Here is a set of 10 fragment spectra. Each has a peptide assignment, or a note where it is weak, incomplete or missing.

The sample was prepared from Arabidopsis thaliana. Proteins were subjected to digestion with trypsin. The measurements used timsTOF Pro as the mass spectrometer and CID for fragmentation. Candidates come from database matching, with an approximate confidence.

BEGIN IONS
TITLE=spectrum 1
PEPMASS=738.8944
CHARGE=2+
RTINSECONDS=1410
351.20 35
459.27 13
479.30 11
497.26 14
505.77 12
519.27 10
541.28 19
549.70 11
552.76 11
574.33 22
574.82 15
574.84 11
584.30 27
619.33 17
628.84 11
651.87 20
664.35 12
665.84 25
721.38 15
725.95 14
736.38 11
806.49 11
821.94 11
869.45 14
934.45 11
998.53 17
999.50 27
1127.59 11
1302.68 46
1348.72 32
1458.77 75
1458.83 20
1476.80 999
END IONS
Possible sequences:
1. NLNREELEKGFK [90%]
Modifications: none
Formula: C64H105N19O21
Bond coverage: 4 of 11
Peak labels: 351.20: y3; 479.30: y4; 869.45: b7; 665.84: b11²⁺

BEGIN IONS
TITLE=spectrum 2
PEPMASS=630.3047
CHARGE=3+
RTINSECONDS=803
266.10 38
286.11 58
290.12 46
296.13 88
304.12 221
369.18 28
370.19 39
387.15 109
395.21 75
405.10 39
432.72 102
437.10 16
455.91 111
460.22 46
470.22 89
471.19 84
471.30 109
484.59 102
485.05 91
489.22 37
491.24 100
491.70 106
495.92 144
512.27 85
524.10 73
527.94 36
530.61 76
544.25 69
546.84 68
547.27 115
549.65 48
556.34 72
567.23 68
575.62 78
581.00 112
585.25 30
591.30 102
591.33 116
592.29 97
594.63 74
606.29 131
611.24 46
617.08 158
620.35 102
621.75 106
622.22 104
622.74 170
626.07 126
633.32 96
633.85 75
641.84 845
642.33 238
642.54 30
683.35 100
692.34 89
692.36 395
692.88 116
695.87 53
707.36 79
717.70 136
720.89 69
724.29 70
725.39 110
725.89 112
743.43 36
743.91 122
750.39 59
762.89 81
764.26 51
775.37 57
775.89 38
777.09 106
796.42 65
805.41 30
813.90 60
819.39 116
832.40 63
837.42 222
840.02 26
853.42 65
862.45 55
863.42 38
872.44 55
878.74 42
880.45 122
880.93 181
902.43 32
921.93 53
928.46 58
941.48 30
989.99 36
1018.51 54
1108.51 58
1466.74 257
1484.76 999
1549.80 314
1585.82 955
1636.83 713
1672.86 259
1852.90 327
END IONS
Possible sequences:
1. [+42.0106]-SSSTTTTTTVHGEPERR [90%]
Modifications: acetylation on the N-terminus
Formula: C75H125N25O32
Bond coverage: 6 of 16
Peak labels: 880.45: y7; 641.84: y11²⁺; 692.36: y12²⁺; 1484.76: y13; 1585.82: y14; 1672.86: y15; 304.12: b3; 725.39: y6-H2O; 862.45: y7-H2O; 863.42: y7-NH3; 633.32: y11-NH3²⁺; 683.35: y12-H2O²⁺; 1466.74: y13-H2O; 286.11: b3-H2O; 395.21: internal TVHG

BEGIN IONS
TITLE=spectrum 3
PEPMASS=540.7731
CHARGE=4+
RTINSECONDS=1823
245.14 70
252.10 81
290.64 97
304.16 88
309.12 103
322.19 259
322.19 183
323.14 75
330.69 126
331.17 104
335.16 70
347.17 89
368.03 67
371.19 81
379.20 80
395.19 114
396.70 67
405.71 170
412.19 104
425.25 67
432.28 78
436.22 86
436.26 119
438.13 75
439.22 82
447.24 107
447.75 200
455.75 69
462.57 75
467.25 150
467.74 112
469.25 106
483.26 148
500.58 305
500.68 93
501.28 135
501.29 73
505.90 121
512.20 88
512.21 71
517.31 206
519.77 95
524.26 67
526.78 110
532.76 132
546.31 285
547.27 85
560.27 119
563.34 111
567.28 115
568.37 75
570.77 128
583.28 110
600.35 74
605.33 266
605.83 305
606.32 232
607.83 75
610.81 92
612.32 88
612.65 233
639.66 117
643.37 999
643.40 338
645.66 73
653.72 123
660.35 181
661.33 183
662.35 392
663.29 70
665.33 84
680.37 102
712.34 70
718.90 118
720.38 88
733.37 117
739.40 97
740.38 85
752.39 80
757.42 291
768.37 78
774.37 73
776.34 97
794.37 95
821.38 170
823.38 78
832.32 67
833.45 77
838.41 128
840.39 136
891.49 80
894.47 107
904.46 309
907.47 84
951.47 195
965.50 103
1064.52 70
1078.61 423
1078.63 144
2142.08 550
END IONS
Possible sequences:
1. QVVHVDC[+57.0215]IMLAHNPGGKER [90%]
Modifications: carbamidomethylation on C7
Formula: C91H150N30O27S2
Bond coverage: 9 of 18
Peak labels: 304.16: y2; 245.14: y4²⁺; 643.37: y6; 322.19: y6²⁺; 379.20: y7²⁺; 894.47: y8; 965.50: y9; 483.26: y9²⁺; 563.34: b5; 838.41: b7; 951.47: b8; 739.40: y7-H2O; 740.38: y7-NH3; 439.22: y8-NH3²⁺; 733.37: y13-NH3²⁺; 840.39: y15-NH3²⁺; 447.24: b4-NH3; 546.31: b5-NH3; 660.35: b6-H2O; 661.33: b6-NH3; 331.17: b6-NH3²⁺; 821.38: b7-NH3; 467.25: b8-H2O²⁺; 467.74: b8-NH3²⁺; 1064.52: b9-H2O; 532.76: b9-H2O²⁺

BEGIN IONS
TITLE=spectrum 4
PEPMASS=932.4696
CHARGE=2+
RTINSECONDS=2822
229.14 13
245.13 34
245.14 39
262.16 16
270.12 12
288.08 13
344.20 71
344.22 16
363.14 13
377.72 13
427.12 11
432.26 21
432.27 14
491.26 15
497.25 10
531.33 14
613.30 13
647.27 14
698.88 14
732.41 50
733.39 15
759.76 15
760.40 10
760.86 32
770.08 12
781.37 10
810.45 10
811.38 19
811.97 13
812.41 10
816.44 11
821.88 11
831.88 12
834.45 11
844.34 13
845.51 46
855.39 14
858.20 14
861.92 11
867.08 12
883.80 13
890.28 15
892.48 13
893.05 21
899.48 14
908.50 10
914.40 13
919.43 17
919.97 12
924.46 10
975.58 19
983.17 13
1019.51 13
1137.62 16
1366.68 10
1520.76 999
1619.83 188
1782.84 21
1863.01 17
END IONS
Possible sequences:
1. MIVPGDDYQLSNVVASR [90%]
Modifications: none
Formula: C80H130N22O27S
Bond coverage: 8 of 16
Peak labels: 262.16: y2; 432.26: y4; 531.33: y5; 732.41: y7; 1366.68: y12; 1520.76: y14; 1619.83: y15; 245.13: b2; 344.20: b3; 613.30: b6; 288.08: internal GDD

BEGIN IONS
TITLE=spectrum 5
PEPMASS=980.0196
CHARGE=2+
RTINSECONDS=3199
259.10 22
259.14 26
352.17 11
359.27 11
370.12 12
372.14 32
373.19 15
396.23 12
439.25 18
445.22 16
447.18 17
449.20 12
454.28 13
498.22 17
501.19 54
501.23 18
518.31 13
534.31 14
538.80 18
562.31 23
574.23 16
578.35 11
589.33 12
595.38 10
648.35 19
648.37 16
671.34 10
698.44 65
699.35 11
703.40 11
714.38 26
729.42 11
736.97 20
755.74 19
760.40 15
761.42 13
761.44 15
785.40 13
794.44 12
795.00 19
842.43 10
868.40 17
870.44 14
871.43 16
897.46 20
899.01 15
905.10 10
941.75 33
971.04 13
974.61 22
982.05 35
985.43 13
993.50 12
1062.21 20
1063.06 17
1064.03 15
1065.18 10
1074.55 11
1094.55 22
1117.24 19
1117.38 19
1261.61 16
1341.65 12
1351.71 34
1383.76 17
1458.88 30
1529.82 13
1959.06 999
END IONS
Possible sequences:
1. [+42.0106]-AEEEAKGLDYIPEIVLK [90%]
Modifications: acetylation on the N-terminus
Formula: C89H143N19O30
Bond coverage: 5 of 16
Peak labels: 359.27: y3; 698.44: y6; 974.61: y8; 1458.88: y13; 794.44: y14²⁺; 372.14: b3; 501.19: b4; 985.43: b9; 1261.61: b11; 1341.65: b12-NH3; 971.04: parent-H2O²⁺

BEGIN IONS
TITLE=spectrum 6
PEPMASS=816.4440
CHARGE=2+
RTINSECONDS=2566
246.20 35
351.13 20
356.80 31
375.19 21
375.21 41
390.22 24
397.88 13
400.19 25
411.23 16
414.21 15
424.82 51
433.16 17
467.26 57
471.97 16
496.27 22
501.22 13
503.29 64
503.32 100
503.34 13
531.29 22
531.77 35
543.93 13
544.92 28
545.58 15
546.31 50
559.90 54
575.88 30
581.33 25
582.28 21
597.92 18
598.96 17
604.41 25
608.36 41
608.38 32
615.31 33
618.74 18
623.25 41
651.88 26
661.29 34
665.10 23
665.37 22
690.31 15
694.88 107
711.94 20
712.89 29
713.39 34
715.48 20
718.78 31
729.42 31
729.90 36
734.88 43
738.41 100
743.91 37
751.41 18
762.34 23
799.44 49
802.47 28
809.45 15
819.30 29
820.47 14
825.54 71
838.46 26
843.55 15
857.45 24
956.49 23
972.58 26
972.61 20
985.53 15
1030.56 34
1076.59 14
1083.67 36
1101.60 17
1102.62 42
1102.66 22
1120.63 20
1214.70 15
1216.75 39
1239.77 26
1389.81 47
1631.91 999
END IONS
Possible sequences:
1. GVSSSLEEQLVKEVK [90%]
Modifications: none
Formula: C70H122N18O26
Bond coverage: 8 of 14
Peak labels: 503.32: y4; 715.48: y6; 843.55: y7; 972.58: y8; 1101.60: y9; 1214.70: y10; 694.88: y12²⁺; 738.41: y13²⁺; 531.29: b6; 825.54: y7-H2O; 729.42: y13-H2O²⁺; 729.90: y13-NH3²⁺; 400.19: b5-H2O; 734.88: b14-NH3²⁺; 503.29: a6; 1631.91: parent

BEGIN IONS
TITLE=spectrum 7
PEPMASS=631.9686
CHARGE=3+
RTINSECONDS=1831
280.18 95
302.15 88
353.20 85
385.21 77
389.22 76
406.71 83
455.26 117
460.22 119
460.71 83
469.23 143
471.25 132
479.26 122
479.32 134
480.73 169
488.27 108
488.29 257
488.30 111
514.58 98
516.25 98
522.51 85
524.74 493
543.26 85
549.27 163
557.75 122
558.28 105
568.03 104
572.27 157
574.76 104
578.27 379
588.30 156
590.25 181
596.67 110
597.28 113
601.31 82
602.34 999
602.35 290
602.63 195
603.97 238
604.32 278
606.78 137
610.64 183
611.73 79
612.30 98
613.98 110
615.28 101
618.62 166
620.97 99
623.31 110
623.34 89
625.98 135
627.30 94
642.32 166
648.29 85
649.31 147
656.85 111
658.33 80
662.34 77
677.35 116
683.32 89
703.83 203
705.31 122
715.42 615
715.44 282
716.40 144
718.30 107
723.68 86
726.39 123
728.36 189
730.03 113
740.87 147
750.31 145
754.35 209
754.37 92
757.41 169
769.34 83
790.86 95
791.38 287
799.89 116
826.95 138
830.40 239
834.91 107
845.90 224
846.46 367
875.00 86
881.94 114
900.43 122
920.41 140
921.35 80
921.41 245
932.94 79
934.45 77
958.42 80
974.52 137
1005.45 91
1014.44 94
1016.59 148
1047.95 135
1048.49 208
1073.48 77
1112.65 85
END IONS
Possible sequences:
1. MSTKEVDEQMINVQNK [50%]
2. MSTKEVDEQMLNVQNK [50%]
These differ only by I and L, which have the same mass.
Peak labels (top candidate): 389.22: y3; 488.29: y4; 602.34: y5; 715.42: y6; 846.46: y7; 974.52: y8; 881.94: y15²⁺; 588.30: y15³⁺; 791.38: b7; 920.41: b8; 460.71: b8²⁺; 1048.49: b9; 524.74: b9²⁺; 590.25: b10²⁺; 703.83: b12²⁺; 479.26: y8-NH3²⁺; 658.33: b6-H2O; 625.98: parent-H2O³⁺; 455.26: internal INVQ

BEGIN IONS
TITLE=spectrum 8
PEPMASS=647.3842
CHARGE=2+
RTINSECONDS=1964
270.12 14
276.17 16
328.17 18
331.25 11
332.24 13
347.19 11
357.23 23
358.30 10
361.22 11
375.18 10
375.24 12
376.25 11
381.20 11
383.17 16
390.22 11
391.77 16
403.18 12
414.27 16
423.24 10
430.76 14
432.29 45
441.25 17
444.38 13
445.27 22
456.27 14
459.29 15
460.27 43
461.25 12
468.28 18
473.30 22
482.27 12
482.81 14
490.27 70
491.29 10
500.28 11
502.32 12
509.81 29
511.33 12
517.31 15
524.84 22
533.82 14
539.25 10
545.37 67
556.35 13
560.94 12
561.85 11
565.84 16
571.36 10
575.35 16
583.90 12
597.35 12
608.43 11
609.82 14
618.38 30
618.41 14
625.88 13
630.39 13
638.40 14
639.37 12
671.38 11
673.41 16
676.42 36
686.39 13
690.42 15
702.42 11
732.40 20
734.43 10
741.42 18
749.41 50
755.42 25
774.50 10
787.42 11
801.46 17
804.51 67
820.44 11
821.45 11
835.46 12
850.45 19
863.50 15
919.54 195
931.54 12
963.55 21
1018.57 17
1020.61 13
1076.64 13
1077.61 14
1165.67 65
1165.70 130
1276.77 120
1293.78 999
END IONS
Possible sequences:
1. KFVDKMITLAK [99%]
Modifications: none
Formula: C60H104N14O15S
Bond coverage: 9 of 10
Peak labels: 432.29: y4; 545.37: y5; 676.42: y6; 804.51: y7; 919.54: y8; 460.27: y8²⁺; 509.81: y9²⁺; 1165.67: y10; 276.17: b2; 375.24: b3; 490.27: b4; 618.38: b5; 749.41: b6; 963.55: b8; 482.27: b8²⁺; 1076.64: b9; 414.27: y4-H2O; 357.23: b3-H2O; 423.24: b7-NH3²⁺; 1293.78: parent

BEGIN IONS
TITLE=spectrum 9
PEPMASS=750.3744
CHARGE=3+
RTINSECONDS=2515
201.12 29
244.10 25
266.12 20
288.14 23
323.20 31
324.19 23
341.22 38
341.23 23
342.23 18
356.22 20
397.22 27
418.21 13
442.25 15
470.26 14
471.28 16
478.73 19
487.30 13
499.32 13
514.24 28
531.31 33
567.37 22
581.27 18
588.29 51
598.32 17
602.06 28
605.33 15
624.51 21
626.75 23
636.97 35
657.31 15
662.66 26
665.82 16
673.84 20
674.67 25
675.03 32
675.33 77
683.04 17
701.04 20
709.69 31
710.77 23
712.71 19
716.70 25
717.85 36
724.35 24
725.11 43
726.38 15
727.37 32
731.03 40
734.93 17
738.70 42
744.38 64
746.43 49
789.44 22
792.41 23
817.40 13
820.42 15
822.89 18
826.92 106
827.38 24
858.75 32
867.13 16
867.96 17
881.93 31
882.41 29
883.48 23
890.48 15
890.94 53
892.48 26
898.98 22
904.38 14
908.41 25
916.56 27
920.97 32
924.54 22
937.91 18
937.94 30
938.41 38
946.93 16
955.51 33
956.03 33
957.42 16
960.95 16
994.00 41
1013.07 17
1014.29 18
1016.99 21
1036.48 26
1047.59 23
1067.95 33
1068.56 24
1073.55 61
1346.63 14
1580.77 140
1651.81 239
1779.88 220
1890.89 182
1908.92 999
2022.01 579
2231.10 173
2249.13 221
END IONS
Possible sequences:
1. NLIEQAEQDYEKEKLNER [90%]
Modifications: none
Formula: C95H153N27O36
Bond coverage: 6 of 17
Peak labels: 418.21: y3; 1580.77: y12; 1651.81: y13; 1779.88: y14; 1908.92: y15; 636.97: y15³⁺; 2022.01: y16; 341.22: b3; 470.26: b4; 598.32: b5; 717.85: y11-NH3²⁺; 817.40: y13-H2O²⁺; 881.93: y14-NH3²⁺; 1890.89: y15-H2O; 324.19: b3-NH3; 744.38: parent-H2O³⁺; 2249.13: parent; 356.22: internal LIE

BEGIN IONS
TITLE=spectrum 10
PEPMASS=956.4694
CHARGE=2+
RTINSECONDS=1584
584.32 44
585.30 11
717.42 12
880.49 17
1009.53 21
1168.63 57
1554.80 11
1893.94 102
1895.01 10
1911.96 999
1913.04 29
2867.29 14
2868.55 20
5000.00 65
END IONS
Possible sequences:
1. EVEEC[+57.0215]KKEYPNAFIR [60%]
2. something else [40%]
Peak labels: 1009.53: y8